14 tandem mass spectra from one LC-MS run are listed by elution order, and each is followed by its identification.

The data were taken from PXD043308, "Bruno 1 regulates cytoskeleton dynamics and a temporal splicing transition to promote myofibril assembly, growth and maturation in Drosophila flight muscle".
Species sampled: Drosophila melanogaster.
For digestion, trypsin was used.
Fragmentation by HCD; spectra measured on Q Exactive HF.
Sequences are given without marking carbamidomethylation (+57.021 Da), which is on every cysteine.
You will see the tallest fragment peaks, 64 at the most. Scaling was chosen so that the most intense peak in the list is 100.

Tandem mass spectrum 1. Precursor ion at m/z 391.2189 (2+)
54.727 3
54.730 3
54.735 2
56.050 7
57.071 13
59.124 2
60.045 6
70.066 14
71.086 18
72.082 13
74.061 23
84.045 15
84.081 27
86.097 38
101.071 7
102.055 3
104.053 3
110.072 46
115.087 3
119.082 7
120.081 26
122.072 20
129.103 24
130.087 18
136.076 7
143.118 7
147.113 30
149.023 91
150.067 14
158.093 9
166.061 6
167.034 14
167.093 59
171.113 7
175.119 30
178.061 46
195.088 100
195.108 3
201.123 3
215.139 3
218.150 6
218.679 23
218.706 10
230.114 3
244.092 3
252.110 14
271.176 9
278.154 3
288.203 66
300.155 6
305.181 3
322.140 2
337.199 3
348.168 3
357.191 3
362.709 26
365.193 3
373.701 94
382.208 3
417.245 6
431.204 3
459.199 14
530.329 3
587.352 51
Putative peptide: GHGLEIR [secure]
Formula: C33H56N12O10 | Precursor neutral mass: 780.423 Da | Stretches of unproven order: none
Peaks accounted for: 175.119 = y1, 288.203 = y2, 417.245 = y3, 530.329 = y4, 587.352 = y5, 362.709 = y6++, 195.088 = b2, 252.110 = b3, 365.193 = b4, 158.093 = y1-NH3, 271.176 = y2-NH3, 167.093 = a2, 337.199 = a4, 143.118 = int(GL-CO), 171.113 = int(GL), 300.155 = int(GLE), 84.045 = imm. E-H2O, 86.097 = imm. L/I, 102.055 = imm. E, 110.072 = imm. H

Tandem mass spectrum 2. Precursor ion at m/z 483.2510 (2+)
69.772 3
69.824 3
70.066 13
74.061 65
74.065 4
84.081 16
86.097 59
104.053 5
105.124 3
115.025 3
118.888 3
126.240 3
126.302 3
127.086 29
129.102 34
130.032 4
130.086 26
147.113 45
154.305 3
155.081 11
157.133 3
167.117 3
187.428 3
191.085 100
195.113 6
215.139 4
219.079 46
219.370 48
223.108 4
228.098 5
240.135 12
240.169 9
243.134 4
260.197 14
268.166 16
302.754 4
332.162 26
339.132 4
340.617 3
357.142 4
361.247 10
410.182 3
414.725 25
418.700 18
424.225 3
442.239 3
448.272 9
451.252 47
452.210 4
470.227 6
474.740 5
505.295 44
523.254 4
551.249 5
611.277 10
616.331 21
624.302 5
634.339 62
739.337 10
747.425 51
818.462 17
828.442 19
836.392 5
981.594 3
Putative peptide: M[Oxidation]ALEGSTIK [secure]
Formula: C40H72N10O15S | Precursor neutral mass: 964.487 Da | Stretches of unproven order: none
Peaks accounted for: 147.113 = y1, 260.197 = y2, 361.247 = y3, 448.272 = y4, 505.295 = y5, 634.339 = y6, 747.425 = y7, 818.462 = y8, 219.079 = b2, 332.162 = b3, 129.102 = y1-H2O, 130.086 = y1-NH3, 616.331 = y6-H2O, 155.081 = b2-CH4SO, 268.166 = b3-CH4SO, 191.085 = a2, 451.252 = p-CH4SO++, 474.740 = p-NH3++, 215.139 = int(TI), 243.134 = int(LE), 74.061 = imm. T, 84.081 = imm. K-NH3, 86.097 = imm. L/I, 104.053 = imm. M

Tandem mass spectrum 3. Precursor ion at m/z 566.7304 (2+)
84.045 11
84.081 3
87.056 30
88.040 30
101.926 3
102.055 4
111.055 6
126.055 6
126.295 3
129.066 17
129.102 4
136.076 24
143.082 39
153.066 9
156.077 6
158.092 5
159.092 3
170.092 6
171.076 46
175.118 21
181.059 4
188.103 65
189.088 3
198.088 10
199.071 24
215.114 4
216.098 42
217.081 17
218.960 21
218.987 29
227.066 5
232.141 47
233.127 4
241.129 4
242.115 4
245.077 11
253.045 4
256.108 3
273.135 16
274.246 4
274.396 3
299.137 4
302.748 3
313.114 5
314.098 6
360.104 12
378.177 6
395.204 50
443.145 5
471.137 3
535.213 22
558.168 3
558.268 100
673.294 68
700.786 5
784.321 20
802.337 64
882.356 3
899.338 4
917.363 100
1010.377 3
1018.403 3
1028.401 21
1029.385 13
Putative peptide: NTDEDYYGR [secure]
Formula: C47H65N13O20 | Precursor neutral mass: 1131.446 Da | Stretches of unproven order: none
Peaks accounted for: 175.118 = y1, 232.141 = y2, 395.204 = y3, 558.268 = y4, 673.294 = y5, 802.337 = y6, 917.363 = y7, 1018.403 = y8, 216.098 = b2, 158.092 = y1-NH3, 215.114 = y2-NH3, 378.177 = y3-NH3, 784.321 = y6-H2O, 198.088 = b2-H2O, 199.071 = b2-NH3, 313.114 = b3-H2O, 314.098 = b3-NH3, 443.145 = b4-NH3, 558.168 = b5-NH3, 87.056 = a1, 188.103 = a2, 189.088 = int(TD-CO), 217.081 = int(TD), 227.066 = int(DE-H2O), 245.077 = int(DE), 360.104 = int(DED), 84.045 = imm. E-H2O, 88.040 = imm. D, 102.055 = imm. E, 136.076 = imm. Y

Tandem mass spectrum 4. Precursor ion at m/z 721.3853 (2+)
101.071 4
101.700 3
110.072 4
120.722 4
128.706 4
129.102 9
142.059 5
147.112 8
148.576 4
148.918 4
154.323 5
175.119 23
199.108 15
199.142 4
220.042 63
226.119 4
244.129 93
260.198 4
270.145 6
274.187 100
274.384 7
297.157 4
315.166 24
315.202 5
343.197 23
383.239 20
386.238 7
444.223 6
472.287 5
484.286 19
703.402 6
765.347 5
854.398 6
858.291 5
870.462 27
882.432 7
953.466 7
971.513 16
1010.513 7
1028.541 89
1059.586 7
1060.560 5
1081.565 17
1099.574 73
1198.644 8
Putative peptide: SGVVAGTGSEITHVK [secure]
Formula: C61H104N18O22 | Precursor neutral mass: 1440.756 Da | Stretches of unproven order: S1-V3, G8-I11, H13-V14
Peaks accounted for: 147.112 = y1, 383.239 = y3, 484.286 = y4, 870.462 = y8, 971.513 = y9, 1028.541 = y10, 1099.574 = y11, 1198.644 = y12, 244.129 = b3, 343.197 = b4, 129.102 = y1-H2O, 1010.513 = y10-H2O, 1081.565 = y11-H2O, 226.119 = b3-H2O, 315.202 = a4, 199.142 = int(VV), 110.072 = imm. H

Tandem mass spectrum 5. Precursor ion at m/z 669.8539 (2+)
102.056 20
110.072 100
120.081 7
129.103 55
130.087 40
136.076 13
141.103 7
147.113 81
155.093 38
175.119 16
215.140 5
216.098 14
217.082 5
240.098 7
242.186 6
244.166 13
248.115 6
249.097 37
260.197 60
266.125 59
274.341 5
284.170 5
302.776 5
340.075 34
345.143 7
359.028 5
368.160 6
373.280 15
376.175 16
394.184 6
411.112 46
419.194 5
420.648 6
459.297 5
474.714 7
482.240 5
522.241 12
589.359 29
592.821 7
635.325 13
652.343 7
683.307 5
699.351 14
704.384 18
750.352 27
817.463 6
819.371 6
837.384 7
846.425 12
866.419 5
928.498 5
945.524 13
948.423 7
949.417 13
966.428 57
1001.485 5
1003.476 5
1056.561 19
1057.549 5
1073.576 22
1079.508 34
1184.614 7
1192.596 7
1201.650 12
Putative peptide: HQQQIDSEILK [secure]
Formula: C57H95N17O20 | Precursor neutral mass: 1337.693 Da | Stretches of unproven order: none
Peaks accounted for: 147.113 = y1, 260.197 = y2, 373.280 = y3, 589.359 = y5, 704.384 = y6, 817.463 = y7, 945.524 = y8, 1073.576 = y9, 1201.650 = y10, 266.125 = b2, 394.184 = b3, 522.241 = b4, 635.325 = b5, 750.352 = b6, 837.384 = b7, 419.194 = b7++, 966.428 = b8, 1079.508 = b9, 1192.596 = b10, 129.103 = y1-H2O, 130.087 = y1-NH3, 242.186 = y2-H2O, 928.498 = y8-NH3, 1056.561 = y9-NH3, 1184.614 = y10-NH3, 248.115 = b2-H2O, 249.097 = b2-NH3, 376.175 = b3-H2O, 819.371 = b7-H2O, 948.423 = b8-H2O, 474.714 = b8-H2O++, 217.082 = int(SE), 102.056 = imm. E, 110.072 = imm. H

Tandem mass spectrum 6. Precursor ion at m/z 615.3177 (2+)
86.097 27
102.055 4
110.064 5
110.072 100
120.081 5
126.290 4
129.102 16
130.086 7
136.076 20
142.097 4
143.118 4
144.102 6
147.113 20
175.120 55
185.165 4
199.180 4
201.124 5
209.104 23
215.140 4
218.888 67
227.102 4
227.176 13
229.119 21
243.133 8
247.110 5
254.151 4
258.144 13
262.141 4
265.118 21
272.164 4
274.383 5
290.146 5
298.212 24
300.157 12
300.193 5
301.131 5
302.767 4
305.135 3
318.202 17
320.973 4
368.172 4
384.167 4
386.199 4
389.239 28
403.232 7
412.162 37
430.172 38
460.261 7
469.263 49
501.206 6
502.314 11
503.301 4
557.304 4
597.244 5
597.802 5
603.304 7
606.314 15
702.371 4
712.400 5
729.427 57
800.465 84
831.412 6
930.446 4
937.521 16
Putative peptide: EYHANIVLDR [secure]
Formula: C54H84N16O17 | Precursor neutral mass: 1228.621 Da | Stretches of unproven order: E1-Y2, N5-V7
Peaks accounted for: 175.120 = y1, 290.146 = y2, 403.232 = y3, 729.427 = y6, 800.465 = y7, 937.521 = y8, 469.263 = y8++, 430.172 = b3, 501.206 = b4, 386.199 = y3-NH3, 712.400 = y6-NH3, 460.261 = y8-H2O++, 412.162 = b3-H2O, 597.244 = b5-H2O, 102.055 = a1, 265.118 = a2, 606.314 = p-H2O++, 201.124 = int(LD-CO), 209.104 = int(HA), 229.119 = int(LD), 301.131 = int(YH), 86.097 = imm. L/I, 110.072 = imm. H, 136.076 = imm. Y

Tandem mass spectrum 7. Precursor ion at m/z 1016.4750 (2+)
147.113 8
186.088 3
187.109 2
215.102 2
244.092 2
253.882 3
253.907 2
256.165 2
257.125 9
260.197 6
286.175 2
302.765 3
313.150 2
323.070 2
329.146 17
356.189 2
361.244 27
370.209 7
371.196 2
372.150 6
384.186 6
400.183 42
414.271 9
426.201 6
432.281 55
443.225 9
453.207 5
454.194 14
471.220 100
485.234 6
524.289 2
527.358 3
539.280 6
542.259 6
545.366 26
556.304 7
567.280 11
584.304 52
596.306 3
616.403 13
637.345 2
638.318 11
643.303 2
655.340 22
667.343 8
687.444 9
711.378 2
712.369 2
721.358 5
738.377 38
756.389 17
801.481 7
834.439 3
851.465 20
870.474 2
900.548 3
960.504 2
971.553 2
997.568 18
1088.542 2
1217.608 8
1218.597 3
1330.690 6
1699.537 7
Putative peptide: EADQEELEQDQEQTVLK [probable]
Formula: C83H134N22O37 | Precursor neutral mass: 2030.935 Da | Stretches of unproven order: E1-E6, E8-Q9, D10-V15
Peaks accounted for: 147.113 = y1, 260.197 = y2, 960.504 = y8, 1217.608 = y10, 1330.690 = y11, 721.358 = y12-H2O++

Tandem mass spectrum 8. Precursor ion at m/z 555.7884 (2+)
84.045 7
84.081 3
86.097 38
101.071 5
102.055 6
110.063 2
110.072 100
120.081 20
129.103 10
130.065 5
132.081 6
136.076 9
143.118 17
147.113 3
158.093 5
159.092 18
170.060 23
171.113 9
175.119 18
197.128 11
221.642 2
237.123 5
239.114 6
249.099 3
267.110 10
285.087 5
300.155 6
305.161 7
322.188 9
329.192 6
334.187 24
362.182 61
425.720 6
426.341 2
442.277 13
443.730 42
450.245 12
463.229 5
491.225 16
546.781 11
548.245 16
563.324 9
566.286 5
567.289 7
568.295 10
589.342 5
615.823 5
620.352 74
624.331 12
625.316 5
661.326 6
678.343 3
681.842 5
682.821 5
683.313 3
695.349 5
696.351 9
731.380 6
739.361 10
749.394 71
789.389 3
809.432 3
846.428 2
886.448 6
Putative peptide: [Gln->pyro-Glu]-QIHEGLQFR [secure]
Formula: C50H75N15O14 | Precursor neutral mass: 1109.562 Da | Stretches of unproven order: Q1-I2
Peaks accounted for: 175.119 = y1, 322.188 = y2, 450.245 = y3, 563.324 = y4, 620.352 = y5, 749.394 = y6, 886.448 = y7, 443.730 = y7++, 362.182 = b3, 491.225 = b4, 548.245 = b5, 661.326 = b6, 789.389 = b7, 158.093 = y1-NH3, 305.161 = y2-NH3, 731.380 = y6-H2O, 84.045 = a1, 197.128 = a2, 334.187 = a3, 463.229 = a4, 546.781 = p-H2O++, 143.118 = int(GL-CO), 171.113 = int(GL), 239.114 = int(HE-CO), 249.099 = int(HE-H2O), 267.110 = int(HE), 300.155 = int(EGL), 86.097 = imm. L/I, 101.071 = imm. Q, 102.055 = imm. E, 110.072 = imm. H, 120.081 = imm. F

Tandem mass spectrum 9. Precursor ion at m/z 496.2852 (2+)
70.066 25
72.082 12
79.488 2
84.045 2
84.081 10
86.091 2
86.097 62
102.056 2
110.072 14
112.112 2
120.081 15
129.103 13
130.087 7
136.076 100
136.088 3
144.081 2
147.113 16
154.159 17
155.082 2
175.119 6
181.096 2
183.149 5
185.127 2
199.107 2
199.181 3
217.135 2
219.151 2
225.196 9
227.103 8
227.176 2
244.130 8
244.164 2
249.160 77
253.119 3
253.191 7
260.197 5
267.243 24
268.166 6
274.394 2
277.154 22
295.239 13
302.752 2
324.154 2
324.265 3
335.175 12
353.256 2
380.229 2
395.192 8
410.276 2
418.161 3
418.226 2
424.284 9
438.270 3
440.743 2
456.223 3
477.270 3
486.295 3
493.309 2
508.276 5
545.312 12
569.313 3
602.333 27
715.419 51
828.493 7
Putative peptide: YLLGPLGMK [secure]
Formula: C47H78N10O11S | Precursor neutral mass: 990.556 Da | Stretches of unproven order: Y1-L2, P5-L6, G7-M8
Peaks accounted for: 147.113 = y1, 335.175 = y3, 545.312 = y5, 602.333 = y6, 715.419 = y7, 277.154 = b2, 129.103 = y1-H2O, 130.087 = y1-NH3, 249.160 = a2, 155.082 = int(GP), 199.181 = int(LL-CO), 227.176 = int(LL), 268.166 = int(LGP), 70.066 = imm. P, 84.081 = imm. K-NH3, 86.097 = imm. L/I, 136.076 = imm. Y

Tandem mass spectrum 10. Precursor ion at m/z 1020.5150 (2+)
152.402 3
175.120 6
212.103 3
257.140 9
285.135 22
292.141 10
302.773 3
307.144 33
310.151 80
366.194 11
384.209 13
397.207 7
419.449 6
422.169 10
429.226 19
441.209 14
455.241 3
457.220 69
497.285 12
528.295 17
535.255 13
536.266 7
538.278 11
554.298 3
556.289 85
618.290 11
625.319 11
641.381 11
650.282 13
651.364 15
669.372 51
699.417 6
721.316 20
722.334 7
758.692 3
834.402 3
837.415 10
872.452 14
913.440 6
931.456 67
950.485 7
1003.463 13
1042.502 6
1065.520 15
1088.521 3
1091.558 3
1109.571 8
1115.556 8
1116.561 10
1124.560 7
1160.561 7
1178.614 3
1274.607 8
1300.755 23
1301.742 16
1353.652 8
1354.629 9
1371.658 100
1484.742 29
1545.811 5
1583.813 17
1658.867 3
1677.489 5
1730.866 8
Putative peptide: TAHFVLPNTQPIADLDCK [secure]
Formula: C90H142N24O28S | Precursor neutral mass: 2039.015 Da | Stretches of unproven order: T1-H3, T9-Q10, C17-K18
Peaks accounted for: 307.144 = y2, 422.169 = y3, 535.255 = y4, 650.282 = y5, 721.316 = y6, 834.402 = y7, 931.456 = y8, 1160.561 = y10, 1274.607 = y11, 1371.658 = y12, 1484.742 = y13, 1583.813 = y14, 1730.866 = y15, 310.151 = b3, 457.220 = b4, 556.289 = b5, 669.372 = b6, 1109.571 = b10, 913.440 = y8-H2O, 1353.652 = y12-H2O, 1354.629 = y12-NH3, 292.141 = b3-H2O, 538.278 = b5-H2O, 651.364 = b6-H2O, 1091.558 = b10-H2O, 429.226 = a4, 528.295 = a5, 641.381 = a6, 212.103 = int(PN), 257.140 = int(HF-CO), 285.135 = int(HF), 397.207 = int(PIAD), 441.209 = int(PNTQ), 455.241 = int(AHFV), 497.285 = int(HFVL), 625.319 = int(PIADLD)

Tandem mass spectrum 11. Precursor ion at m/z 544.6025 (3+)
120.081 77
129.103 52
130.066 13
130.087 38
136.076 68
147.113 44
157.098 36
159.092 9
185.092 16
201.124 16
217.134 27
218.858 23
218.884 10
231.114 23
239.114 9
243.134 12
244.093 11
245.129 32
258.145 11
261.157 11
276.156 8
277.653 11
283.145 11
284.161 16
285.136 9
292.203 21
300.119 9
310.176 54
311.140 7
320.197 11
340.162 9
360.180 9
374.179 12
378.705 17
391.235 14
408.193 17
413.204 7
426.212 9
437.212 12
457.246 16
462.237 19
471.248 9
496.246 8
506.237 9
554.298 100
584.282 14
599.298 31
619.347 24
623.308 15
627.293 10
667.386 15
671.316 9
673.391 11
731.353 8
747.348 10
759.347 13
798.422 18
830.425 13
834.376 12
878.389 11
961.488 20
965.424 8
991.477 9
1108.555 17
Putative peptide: SPTTHFYMLPFYK [secure]
Formula: C80H110N16O19S | Precursor neutral mass: 1630.786 Da | Stretches of unproven order: S1-P2
Peaks accounted for: 147.113 = y1, 310.176 = y2, 457.246 = y3, 554.298 = y4, 277.653 = y4++, 667.386 = y5, 798.422 = y6, 961.488 = y7, 1108.555 = y8, 623.308 = y9++, 185.092 = b2, 671.316 = b6, 834.376 = b7, 965.424 = b8, 129.103 = y1-H2O, 130.087 = y1-NH3, 506.237 = b5-H2O, 157.098 = a2, 258.145 = a3, 217.134 = int(PF-CO), 239.114 = int(TH), 245.129 = int(PF), 283.145 = int(FY-CO), 285.136 = int(HF), 311.140 = int(FY), 340.162 = int(TTH), 408.193 = int(YML), 437.212 = int(PTTH), 584.282 = int(PTTHF), 747.348 = int(PTTHFY), 120.081 = imm. F, 136.076 = imm. Y

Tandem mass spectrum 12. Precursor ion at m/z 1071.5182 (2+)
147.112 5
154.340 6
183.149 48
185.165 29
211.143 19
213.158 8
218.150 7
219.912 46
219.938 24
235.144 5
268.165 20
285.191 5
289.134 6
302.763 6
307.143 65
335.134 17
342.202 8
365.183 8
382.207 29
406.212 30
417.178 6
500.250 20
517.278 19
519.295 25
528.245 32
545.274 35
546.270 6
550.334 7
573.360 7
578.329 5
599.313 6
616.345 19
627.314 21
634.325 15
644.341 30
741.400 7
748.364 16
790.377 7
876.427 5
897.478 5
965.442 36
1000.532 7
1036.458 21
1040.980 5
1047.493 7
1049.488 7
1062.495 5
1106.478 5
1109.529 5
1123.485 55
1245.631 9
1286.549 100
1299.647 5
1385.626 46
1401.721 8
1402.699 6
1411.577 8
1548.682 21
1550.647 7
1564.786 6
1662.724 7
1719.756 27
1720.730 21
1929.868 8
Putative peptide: VIPLGNYVYSCQNDLVCK [secure]
Formula: C94H148N24O29S2 | Precursor neutral mass: 2141.022 Da | Stretches of unproven order: V1-I2, P3-L4
Peaks accounted for: 147.112 = y1, 307.143 = y2, 406.212 = y3, 519.295 = y4, 634.325 = y5, 748.364 = y6, 876.427 = y7, 1036.458 = y8, 1123.485 = y9, 1286.549 = y10, 1385.626 = y11, 1548.682 = y12, 1662.724 = y13, 1719.756 = y14, 1929.868 = y16, 965.442 = y16++, 213.158 = b2, 289.134 = y2-H2O, 1106.478 = y9-NH3, 185.165 = a2, 183.149 = int(IP-CO), 211.143 = int(IP), 268.165 = int(PLG), 335.134 = int(GNY), 382.207 = int(PLGN), 545.274 = int(PLGNY), 644.341 = int(PLGNYV)

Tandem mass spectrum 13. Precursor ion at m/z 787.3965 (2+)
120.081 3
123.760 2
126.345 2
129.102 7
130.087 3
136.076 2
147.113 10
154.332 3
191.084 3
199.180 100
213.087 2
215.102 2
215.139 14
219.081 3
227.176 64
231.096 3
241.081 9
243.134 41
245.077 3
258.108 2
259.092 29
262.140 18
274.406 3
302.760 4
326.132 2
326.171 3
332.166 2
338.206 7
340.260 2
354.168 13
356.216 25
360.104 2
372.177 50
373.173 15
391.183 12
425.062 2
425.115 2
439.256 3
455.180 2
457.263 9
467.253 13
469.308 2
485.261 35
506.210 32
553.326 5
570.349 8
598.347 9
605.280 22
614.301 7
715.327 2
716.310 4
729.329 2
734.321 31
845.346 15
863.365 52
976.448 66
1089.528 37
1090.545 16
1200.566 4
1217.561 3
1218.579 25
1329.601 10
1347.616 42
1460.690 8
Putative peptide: ILEELIEEVDEDK [secure]
Formula: C68H112N14O28 | Precursor neutral mass: 1572.778 Da | Stretches of unproven order: none
Peaks accounted for: 147.113 = y1, 262.140 = y2, 391.183 = y3, 506.210 = y4, 605.280 = y5, 734.321 = y6, 863.365 = y7, 976.448 = y8, 1089.528 = y9, 1218.579 = y10, 1347.616 = y11, 1460.690 = y12, 227.176 = b2, 356.216 = b3, 485.261 = b4, 598.347 = b5, 129.102 = y1-H2O, 130.087 = y1-NH3, 373.173 = y3-H2O, 716.310 = y6-H2O, 845.346 = y7-H2O, 1200.566 = y10-H2O, 1329.601 = y11-H2O, 338.206 = b3-H2O, 467.253 = b4-H2O, 199.180 = a2, 457.263 = a4, 570.349 = a5, 215.102 = int(VD), 215.139 = int(LE-CO), 231.096 = int(EE-CO), 241.081 = int(EE-H2O), 243.134 = int(LE), 245.077 = int(DE), 259.092 = int(EE), 354.168 = int(LEE-H2O), 360.104 = int(DED), 372.177 = int(LEE)

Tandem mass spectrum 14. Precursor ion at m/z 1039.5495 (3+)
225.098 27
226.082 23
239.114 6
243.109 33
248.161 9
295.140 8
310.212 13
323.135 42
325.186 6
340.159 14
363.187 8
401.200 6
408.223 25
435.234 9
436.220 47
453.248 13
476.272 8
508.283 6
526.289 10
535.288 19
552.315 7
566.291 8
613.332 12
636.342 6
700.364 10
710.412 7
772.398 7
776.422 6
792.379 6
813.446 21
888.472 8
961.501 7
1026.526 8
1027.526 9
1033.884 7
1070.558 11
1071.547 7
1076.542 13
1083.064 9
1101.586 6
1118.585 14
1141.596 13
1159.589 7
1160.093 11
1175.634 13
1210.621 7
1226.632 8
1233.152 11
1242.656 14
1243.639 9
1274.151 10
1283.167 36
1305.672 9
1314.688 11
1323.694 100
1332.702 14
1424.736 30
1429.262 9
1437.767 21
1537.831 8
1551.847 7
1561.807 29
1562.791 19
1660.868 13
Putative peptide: QNPLVTDLALYDIVHTPGVAADLSHIDTK [secure]
Formula: C139H222N36O45 | Precursor neutral mass: 3115.627 Da | Stretches of unproven order: Q1-N2, T6-L8, Y11-I13, G18-V19, A20-D22, T28-K29
Peaks accounted for: 248.161 = y2, 363.187 = y3, 476.272 = y4, 613.332 = y5, 700.364 = y6, 813.446 = y7, 1070.558 = y10, 1226.632 = y12, 1323.694 = y13, 1424.736 = y14, 1561.807 = y15, 1660.868 = y16, 1026.526 = y19++, 1083.064 = y20++, 1118.585 = y21++, 1283.167 = y24++, 1332.702 = y25++, 1437.767 = y27++, 243.109 = b2, 340.159 = b3, 453.248 = b4, 552.315 = b5, 1305.672 = y13-H2O, 772.398 = y15-H2O++, 1274.151 = y24-H2O++, 1429.262 = y27-NH3++, 225.098 = b2-H2O, 226.082 = b2-NH3, 323.135 = b3-NH3, 435.234 = b4-H2O, 436.220 = b4-NH3, 535.288 = b5-NH3, 636.342 = b6-NH3, 1537.831 = b14-H2O, 888.472 = b16-H2O++, 239.114 = int(HT), 310.212 = int(PLV), 325.186 = int(NPL), 401.200 = int(TDLA), 526.289 = int(PLVTD)